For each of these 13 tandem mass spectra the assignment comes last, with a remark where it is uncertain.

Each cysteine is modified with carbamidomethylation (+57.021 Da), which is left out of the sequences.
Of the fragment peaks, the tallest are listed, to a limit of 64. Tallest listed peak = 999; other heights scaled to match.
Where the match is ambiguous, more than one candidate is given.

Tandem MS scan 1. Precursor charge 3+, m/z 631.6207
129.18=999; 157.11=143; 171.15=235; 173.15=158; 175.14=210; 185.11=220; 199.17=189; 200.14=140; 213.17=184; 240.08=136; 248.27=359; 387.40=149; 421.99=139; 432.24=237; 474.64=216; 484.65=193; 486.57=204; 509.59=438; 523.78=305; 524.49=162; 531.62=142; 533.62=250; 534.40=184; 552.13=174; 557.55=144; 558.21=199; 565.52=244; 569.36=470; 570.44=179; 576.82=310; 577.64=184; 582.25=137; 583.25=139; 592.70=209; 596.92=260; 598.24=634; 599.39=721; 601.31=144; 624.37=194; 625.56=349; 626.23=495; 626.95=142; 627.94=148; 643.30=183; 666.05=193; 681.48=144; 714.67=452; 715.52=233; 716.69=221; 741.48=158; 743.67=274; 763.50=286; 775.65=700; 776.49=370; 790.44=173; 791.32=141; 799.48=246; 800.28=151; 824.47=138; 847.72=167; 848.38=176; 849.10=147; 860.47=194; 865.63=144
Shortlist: {"TPDSLEPSPLKES(+79.97)PCR": "very likely", "TPDSLEPS(+79.97)PLKESPCR": "long shot"}
The peaks do not settle the modification site.
Formula: C76H126N21O31PS; Calculated mass: 1891.8387 Da; Intensity explained: 15%; Backbone bonds with an ion: 7 of 15
Peak labels under the best match: 157.11 [y1-H2O+] | 171.15 [a2+] | 175.14 [y1+] | 199.17 [b2+] | 432.24 [y3+] | 576.82 [y10-H3PO4++ or y9++] | 583.25 [b11++] | 598.24 [y15+++] | 643.30 [b6+] | 790.44 [y13++]

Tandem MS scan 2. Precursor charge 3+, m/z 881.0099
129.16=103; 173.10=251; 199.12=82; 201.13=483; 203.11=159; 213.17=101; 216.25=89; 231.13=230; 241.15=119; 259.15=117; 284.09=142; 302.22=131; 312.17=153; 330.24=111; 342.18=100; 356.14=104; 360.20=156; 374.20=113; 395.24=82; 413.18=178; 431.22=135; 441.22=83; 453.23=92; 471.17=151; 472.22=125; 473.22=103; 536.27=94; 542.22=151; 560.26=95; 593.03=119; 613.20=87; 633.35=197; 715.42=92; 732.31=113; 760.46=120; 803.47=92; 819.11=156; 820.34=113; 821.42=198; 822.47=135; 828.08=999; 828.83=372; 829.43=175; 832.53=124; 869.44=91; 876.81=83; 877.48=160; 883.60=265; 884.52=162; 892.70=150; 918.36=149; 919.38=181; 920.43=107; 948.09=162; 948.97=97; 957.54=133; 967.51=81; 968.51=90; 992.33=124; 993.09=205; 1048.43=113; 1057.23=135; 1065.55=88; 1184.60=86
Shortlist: {"AETEEAEEPEEDGEEHVCVS(+79.97)ASK": "toss-up", "AETEEAEEPEEDGEEHVCVSAS(+79.97)K": "toss-up"}
The peaks do not settle the modification site.
Peak labels under the best match: 129.16 [y1-H2O+] | 173.10 [a2+] | 201.13 [b2+] | 284.09 [b3-H2O+] | 302.22 [b3+] | 374.20 [y4-H3PO4+] | 413.18 [b4-H2O+] | 431.22 [b4+] | 542.22 [b5-H2O+] | 560.26 [b5+] | 613.20 [b6-H2O+ or y10++] | 732.31 [y7-H3PO4+ or a7+] | 760.46 [b7+] | 828.08 [y15-H3PO4++ or y14++] | 869.44 [y8-H3PO4+] | 876.81 [y15++] | 967.51 [y8+]

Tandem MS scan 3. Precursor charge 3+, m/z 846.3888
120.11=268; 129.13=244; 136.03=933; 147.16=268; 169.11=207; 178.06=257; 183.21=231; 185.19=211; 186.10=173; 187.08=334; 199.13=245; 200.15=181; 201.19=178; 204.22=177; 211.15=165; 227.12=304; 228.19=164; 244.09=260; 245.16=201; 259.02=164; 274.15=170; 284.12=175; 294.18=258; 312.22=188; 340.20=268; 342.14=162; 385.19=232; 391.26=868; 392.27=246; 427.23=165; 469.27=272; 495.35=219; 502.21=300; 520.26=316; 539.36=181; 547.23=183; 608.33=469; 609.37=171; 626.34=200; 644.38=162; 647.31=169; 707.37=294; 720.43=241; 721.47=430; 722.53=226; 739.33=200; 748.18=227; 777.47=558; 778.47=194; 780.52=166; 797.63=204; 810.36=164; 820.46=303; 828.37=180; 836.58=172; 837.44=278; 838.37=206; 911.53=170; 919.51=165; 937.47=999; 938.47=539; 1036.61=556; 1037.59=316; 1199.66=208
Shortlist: {"ISS(+79.97)LDQLVEGESYVCGSIEPFK": "toss-up", "IS(+79.97)SLDQLVEGESYVCGSIEPFK": "long shot", "ISSLDQLVEGES(+79.97)YVCGSIEPFK": "long shot"}
The peaks do not settle the modification site.
Peak labels under the best match: 120.11 [imm F] | 129.13 [y1-H2O+] | 136.03 [imm Y] | 147.16 [y1+] | 183.21 [b2-H2O+] | 294.18 [y2+] | 340.20 [a3+] | 391.26 [y3+] | 392.27 [y3+ M+1] | 520.26 [y4+] | 626.34 [b6-H3PO4+ or b11++] | 720.43 [y6+] | 777.47 [y7+] | 778.47 [y7+ M+1] | 837.44 [b7+] | 919.51 [y8-H2O+ or b8-NH3+] | 937.47 [y8+] | 938.47 [y8+ M+1] | 1036.61 [y9+] | 1037.59 [y9+ M+1] | 1199.66 [y10+]

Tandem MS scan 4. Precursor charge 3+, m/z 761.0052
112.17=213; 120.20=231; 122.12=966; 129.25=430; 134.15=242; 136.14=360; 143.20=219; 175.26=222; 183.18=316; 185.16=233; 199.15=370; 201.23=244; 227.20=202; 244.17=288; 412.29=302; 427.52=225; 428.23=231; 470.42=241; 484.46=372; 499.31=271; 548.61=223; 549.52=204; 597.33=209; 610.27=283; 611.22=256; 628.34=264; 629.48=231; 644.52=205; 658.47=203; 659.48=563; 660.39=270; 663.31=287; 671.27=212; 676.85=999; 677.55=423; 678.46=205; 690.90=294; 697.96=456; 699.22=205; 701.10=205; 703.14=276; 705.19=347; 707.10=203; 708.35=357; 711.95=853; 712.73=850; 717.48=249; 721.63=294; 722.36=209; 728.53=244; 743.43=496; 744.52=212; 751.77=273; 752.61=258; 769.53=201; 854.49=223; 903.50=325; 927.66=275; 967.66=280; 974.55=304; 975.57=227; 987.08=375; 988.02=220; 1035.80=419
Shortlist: {"LPTERPCLLEACDESPAS(+79.97)R": "very likely", "LPTERPCLLEACDES(+79.97)PASR": "long shot"}
The peaks do not settle the modification site.
Formula: C90H150N27O36PS2; Calculated mass: 2279.9916 Da; Intensity explained: 29%; Backbone bonds with an ion: 3 of 18
Peak labels under the best match: 175.26 [y1+] | 183.18 [a2+] | 244.17 [y2-H3PO4+] | 412.29 [y4-H3PO4+] | 484.46 [b8++] | 499.31 [y5-H3PO4+] | 597.33 [y5+ or b5+] | 628.34 [y6-H3PO4+] | 711.95 [b12-H2O++] | 728.53 [precursor-H3PO4+++] | 743.43 [y7-H3PO4+] | 744.52 [y7-H3PO4+ M+1] | 769.53 [b13-H2O++] | 854.49 [b7+] | 903.50 [y8-H3PO4+] | 967.66 [b8+] | 987.08 [y17-H3PO4++] | 1035.80 [y17++ or y18-H3PO4++]

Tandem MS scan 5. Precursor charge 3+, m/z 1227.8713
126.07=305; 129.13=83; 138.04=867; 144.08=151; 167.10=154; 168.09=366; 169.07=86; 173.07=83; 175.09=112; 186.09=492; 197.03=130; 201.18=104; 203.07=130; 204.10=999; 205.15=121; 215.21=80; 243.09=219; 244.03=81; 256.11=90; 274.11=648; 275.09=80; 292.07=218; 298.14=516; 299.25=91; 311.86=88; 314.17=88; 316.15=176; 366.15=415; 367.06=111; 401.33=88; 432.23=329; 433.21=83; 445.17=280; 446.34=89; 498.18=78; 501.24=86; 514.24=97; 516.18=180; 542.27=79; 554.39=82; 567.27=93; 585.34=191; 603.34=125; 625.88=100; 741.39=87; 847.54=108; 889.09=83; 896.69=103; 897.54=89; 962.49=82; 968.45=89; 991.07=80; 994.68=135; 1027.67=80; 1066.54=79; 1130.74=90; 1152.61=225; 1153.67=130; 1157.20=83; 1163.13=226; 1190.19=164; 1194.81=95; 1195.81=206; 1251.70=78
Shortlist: {"DSLEASPVLEDNSSHKT(+79.97)PDSLEPSPLKES(+79.97)PCR": "toss-up", "DSLEASPVLEDNSS(+79.97)HKTPDSLEPSPLKES(+79.97)PCR": "long shot", "DSLEASPVLEDNS(+79.97)SHKTPDSLEPSPLKES(+79.97)PCR": "long shot", "DSLEAS(+79.97)PVLEDNSSHKTPDSLEPSPLKES(+79.97)PCR": "long shot"}
The peaks do not settle the modification site.
Peak labels under the best match: 168.09 [y2++] | 175.09 [y1+] | 203.07 [b2+] | 298.14 [b3-H2O+] | 316.15 [b3+] | 432.23 [y3+] | 433.21 [y3+ M+1] | 445.17 [b4+] | 446.34 [b4+ M+1] | 498.18 [b5-H2O+] | 501.24 [y4-H3PO4+] | 516.18 [b5+] | 585.34 [b6-H2O+] | 603.34 [b6+] | 625.88 [y10++ or y16-H3PO4+++] | 968.45 [y8-H3PO4+] | 1066.54 [y8+] | 1152.61 [y10-H3PO4+] | 1153.67 [y10-H3PO4+ M+1] | 1163.13 [y19++]

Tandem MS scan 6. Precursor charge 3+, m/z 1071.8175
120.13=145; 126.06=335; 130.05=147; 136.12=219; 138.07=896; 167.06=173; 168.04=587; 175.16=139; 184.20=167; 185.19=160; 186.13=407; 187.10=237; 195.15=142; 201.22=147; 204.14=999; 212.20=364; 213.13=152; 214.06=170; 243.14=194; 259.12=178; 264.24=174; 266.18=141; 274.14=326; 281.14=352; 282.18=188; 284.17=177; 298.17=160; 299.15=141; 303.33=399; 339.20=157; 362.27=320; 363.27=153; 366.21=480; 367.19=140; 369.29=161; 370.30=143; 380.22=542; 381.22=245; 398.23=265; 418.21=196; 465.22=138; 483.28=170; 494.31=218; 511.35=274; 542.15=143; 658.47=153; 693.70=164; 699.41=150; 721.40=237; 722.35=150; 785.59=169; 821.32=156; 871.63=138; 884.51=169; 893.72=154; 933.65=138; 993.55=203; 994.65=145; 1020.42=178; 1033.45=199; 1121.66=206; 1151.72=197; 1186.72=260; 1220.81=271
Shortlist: {"NPSVIFSS(+79.97)CGDLDLLEHQTSLVSSEDGAR": "toss-up", "NPSVIFS(+79.97)SCGDLDLLEHQTSLVSSEDGAR": "toss-up"}
The peaks do not settle the modification site.
Peak labels under the best match: 120.13 [imm F] | 175.16 [y1+] | 184.20 [a2+] | 195.15 [b2-NH3+] | 212.20 [b2+] | 274.14 [y5++] | 281.14 [b3-H2O+] | 303.33 [y3+] | 380.22 [b4-H2O+] | 398.23 [b4+] | 418.21 [y4+] | 494.31 [b5-NH3+] | 511.35 [b5+] | 658.47 [b6+] | 721.40 [y7+] | 871.63 [y16++] | 884.51 [a8+] | 1121.66 [y11+] | 1151.72 [y21++]

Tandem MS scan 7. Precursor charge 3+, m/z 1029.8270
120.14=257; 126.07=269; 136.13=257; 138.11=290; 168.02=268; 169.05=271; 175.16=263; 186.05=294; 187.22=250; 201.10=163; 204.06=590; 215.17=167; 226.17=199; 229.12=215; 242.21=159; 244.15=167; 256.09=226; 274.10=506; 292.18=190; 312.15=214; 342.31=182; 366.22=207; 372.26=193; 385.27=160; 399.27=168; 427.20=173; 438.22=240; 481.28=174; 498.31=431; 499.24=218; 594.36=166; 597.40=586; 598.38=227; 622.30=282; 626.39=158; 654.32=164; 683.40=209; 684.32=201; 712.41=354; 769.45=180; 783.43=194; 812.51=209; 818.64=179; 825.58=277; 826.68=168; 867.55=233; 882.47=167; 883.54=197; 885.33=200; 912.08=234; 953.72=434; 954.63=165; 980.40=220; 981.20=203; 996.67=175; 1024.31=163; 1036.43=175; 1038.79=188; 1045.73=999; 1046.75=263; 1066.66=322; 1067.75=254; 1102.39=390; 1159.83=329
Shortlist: {"VSSSS(+79.97)ELDLPSGDHCEAGLLQLDVPLLR": "toss-up", "VSSS(+79.97)SELDLPSGDHCEAGLLQLDVPLLR": "long shot", "VSS(+79.97)SSELDLPSGDHCEAGLLQLDVPLLR": "long shot", "VS(+79.97)SSSELDLPSGDHCEAGLLQLDVPLLR": "long shot"}
The peaks do not settle the modification site.
Peak labels under the best match: 169.05 [b2-H2O+] | 175.16 [y1+] | 201.10 [y3++] | 256.09 [b3-H2O+] | 274.10 [b3+] | 481.28 [y4-NH3+] | 498.31 [y4+] | 597.40 [y5+] | 598.38 [y5+ M+1] | 712.41 [y6+] | 825.58 [y7+] | 826.68 [y7+ M+1] | 867.55 [y15++] | 885.33 [b8+] | 953.72 [y17++ or y8+] | 980.40 [b9-H2O+] | 1045.73 [y19++] | 1066.66 [y9+] | 1067.75 [y9+ M+1] | 1102.39 [y20++] | 1159.83 [y21++]

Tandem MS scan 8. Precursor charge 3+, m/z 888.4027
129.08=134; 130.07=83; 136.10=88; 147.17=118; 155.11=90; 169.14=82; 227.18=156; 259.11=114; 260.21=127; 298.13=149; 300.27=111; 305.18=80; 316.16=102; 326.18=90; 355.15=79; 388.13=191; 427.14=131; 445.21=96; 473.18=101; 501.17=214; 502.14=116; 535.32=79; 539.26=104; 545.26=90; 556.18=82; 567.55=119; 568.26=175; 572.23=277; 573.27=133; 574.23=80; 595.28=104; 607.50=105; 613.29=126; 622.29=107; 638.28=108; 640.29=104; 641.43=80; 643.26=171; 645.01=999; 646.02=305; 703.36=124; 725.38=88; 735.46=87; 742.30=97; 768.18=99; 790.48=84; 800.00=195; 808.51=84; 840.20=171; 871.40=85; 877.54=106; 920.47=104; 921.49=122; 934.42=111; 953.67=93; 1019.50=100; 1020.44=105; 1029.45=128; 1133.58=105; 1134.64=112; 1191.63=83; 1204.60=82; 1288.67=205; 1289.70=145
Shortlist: unidentified

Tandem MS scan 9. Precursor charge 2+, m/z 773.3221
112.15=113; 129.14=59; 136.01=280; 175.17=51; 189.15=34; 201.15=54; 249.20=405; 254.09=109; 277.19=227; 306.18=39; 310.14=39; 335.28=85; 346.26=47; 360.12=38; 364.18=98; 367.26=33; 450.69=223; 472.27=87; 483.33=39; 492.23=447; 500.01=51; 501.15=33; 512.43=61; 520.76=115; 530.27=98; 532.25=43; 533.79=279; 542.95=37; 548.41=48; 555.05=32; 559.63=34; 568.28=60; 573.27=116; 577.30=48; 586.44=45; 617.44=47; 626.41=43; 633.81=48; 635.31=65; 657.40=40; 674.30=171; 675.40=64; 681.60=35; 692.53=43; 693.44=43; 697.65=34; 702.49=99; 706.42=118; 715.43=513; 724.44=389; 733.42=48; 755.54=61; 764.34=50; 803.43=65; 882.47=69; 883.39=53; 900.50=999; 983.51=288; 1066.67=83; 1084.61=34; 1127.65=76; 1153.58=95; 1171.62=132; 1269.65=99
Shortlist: {"YLSTT(+79.97)PETTHCR": "near certain"}
Formula: C61H97N18O25PS; Calculated mass: 1544.6331 Da; Intensity explained: 58%; Backbone bonds with an ion: 9 of 11
Peak labels: 175.17 [y1+] | 249.20 [a2+] | 277.19 [b2+] | 335.28 [y2+] | 346.26 [b3-H2O+] | 364.18 [b3+] | 450.69 [y7++] | 472.27 [y3+] | 492.23 [y8-H3PO4++] | 542.95 [y9-H3PO4++] | 548.41 [b5-H3PO4+] | 573.27 [y4+] | 586.44 [y10-H3PO4++] | 635.31 [y10++] | 657.40 [y5-NH3+] | 674.30 [y5+] | 675.40 [y5+ M+1] | 724.44 [precursor-H3PO4++] | 764.34 [precursor-H2O++] | 803.43 [y6+] | 882.47 [y7-H2O+] | 900.50 [y7+] | 983.51 [y8-H3PO4+] | 1084.61 [y9-H3PO4+] | 1171.62 [y10-H3PO4+] | 1269.65 [y10+]

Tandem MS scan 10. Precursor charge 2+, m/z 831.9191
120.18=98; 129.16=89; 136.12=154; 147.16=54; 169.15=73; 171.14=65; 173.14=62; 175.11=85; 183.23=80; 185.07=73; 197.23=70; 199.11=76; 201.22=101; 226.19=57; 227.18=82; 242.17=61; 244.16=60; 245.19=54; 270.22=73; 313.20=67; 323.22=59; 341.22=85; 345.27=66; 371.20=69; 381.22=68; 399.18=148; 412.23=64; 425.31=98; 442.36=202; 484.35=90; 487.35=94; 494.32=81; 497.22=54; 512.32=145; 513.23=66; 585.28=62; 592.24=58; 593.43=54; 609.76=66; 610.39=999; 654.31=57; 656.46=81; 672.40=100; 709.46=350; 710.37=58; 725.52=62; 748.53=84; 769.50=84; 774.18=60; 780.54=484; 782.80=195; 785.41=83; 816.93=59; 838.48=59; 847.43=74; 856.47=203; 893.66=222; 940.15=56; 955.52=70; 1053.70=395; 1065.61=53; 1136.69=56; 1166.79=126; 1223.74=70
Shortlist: {"SLS(+79.97)ELCLAVPAPGIR": "likely", "S(+79.97)LSELCLAVPAPGIR": "long shot"}
The peaks do not settle the modification site.
Peak labels under the best match: 173.14 [a2+] | 175.11 [y1+] | 183.23 [b2-H2O+] | 201.22 [b2+] | 270.22 [b3-H3PO4+] | 345.27 [y3+] | 399.18 [b4-H3PO4+] | 425.31 [y4-NH3+] | 442.36 [y4+] | 497.22 [b4+] | 512.32 [b5-H3PO4+] | 513.23 [b5-H3PO4+ M+1] | 592.24 [b5-H2O+] | 610.39 [y6+ or b5+] | 672.40 [b6-H3PO4+] | 709.46 [y7+] | 710.37 [y7+ M+1] | 780.54 [y8+] | 785.41 [b7-H3PO4+] | 856.47 [b8-H3PO4+] | 893.66 [y9+] | 955.52 [b9-H3PO4+] | 1053.70 [y10+] | 1166.79 [y11+]

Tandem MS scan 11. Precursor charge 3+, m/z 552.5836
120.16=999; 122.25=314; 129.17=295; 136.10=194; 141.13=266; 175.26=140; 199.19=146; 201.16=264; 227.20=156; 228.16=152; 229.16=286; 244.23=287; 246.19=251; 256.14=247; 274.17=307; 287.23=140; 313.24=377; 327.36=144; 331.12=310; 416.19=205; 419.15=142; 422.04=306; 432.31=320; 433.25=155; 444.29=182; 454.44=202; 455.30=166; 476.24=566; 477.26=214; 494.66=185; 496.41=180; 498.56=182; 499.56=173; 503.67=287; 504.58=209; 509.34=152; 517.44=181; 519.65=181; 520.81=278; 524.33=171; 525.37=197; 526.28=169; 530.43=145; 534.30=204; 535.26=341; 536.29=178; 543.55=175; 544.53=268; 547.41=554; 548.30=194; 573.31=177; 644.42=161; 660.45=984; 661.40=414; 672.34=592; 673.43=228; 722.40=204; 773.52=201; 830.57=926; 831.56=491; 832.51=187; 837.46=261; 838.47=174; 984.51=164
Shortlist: {"LSCS(+79.97)SGPGLGLAEEAK": "toss-up", "LSCSS(+79.97)GPGLGLAEEAK": "long shot", "LS(+79.97)CSSGPGLGLAEEAK": "long shot"}
The peaks do not settle the modification site.
Peak labels under the best match: 129.17 [y1-H2O+] | 201.16 [b2+] | 274.17 [y5++] | 444.29 [y9++] | 476.24 [y4+] | 477.26 [y4+ M+1] | 547.41 [y5+] | 548.30 [y5+ M+1] | 660.45 [y6+] | 661.40 [y6+ M+1] | 672.34 [b6+] | 673.43 [b6+ M+1] | 830.57 [y8+] | 831.56 [y8+ M+1]

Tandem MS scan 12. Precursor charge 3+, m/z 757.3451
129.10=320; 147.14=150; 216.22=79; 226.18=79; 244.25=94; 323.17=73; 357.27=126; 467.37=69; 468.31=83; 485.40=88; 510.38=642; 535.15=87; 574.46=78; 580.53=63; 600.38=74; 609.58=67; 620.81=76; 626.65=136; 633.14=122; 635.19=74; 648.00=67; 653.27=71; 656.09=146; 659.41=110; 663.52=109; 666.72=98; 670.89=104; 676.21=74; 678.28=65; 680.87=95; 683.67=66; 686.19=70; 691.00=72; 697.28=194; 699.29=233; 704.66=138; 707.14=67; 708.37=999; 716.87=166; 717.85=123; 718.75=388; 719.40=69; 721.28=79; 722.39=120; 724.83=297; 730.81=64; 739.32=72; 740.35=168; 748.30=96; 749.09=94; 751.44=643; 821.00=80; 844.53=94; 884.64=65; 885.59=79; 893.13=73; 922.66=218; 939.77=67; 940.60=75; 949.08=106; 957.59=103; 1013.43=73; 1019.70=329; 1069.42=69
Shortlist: {"EEDCHS(+79.97)PTSKPPKPDQPLK": "very likely", "EEDCHSPTS(+79.97)KPPKPDQPLK": "long shot", "EEDCHSPT(+79.97)SKPPKPDQPLK": "long shot"}
The peaks do not settle the modification site.
Formula: C93H149N26O36PS; Calculated mass: 2269.0086 Da; Intensity explained: 39%; Backbone bonds with an ion: 9 of 18
Peak labels under the best match: 129.10 [y1-H2O+] | 147.14 [y1+] | 357.27 [y3+] | 467.37 [y4-H2O+] | 468.31 [b7++ or y4-NH3+] | 485.40 [y4+] | 510.38 [y9++] | 574.46 [y10++] | 600.38 [y5+] | 626.65 [b10++] | 653.27 [b5-H2O+] | 659.41 [y12-H2O++] | 697.28 [y6+] | 716.87 [y13++] | 724.83 [precursor-H3PO4+++] | 740.35 [b6-H3PO4+] | 844.53 [b15-H3PO4++] | 922.66 [y8+] | 957.59 [b16++ or y17-H3PO4++] | 1013.43 [b18-H3PO4++] | 1019.70 [y9+]

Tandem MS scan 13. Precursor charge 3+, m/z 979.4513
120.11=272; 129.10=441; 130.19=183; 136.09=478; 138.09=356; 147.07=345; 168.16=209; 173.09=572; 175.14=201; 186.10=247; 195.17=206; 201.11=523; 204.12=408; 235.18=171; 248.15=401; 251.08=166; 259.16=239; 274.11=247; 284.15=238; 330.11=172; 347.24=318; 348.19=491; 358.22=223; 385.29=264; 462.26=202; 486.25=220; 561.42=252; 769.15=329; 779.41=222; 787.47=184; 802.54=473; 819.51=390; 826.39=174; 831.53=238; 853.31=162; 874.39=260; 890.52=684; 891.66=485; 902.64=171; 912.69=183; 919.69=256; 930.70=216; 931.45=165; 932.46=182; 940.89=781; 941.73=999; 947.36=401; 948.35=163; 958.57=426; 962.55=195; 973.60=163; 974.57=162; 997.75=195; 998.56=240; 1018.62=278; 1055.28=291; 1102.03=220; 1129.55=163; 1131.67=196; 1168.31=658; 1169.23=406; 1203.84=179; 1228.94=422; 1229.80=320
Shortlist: {"SLM(+15.99)SS(+79.97)PEDLTKDFEELKAEEVDVTK": "likely", "SLM(+15.99)S(+79.97)SPEDLTKDFEELKAEEVDVTK": "long shot"}
The peaks do not settle the modification site.
Peak labels under the best match: 120.11 [imm F] | 129.10 [y1-H2O+] | 147.07 [y1+] | 173.09 [a2+] | 201.11 [b2+] | 248.15 [y2+] | 347.24 [y3+] | 348.19 [b3+] | 462.26 [y4+] | 561.42 [y5+] | 769.15 [y13++] | 779.41 [y20+++] | 819.51 [y7+] | 826.39 [y14++] | 890.52 [y8+ or y15++] | 940.89 [y16++] | 973.60 [precursor-H2O+++] | 997.75 [y17++] | 1018.62 [y9+] | 1055.28 [y18++] | 1131.67 [y10+] | 1168.31 [y20++]

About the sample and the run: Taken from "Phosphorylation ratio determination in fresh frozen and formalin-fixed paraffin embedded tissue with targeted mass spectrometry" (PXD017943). In terms of species, the sample is from Homo sapiens. The mass spectrometer was Orbitrap Fusion Lumos. The fragment scans are low resolution (about ±0.5 m/z).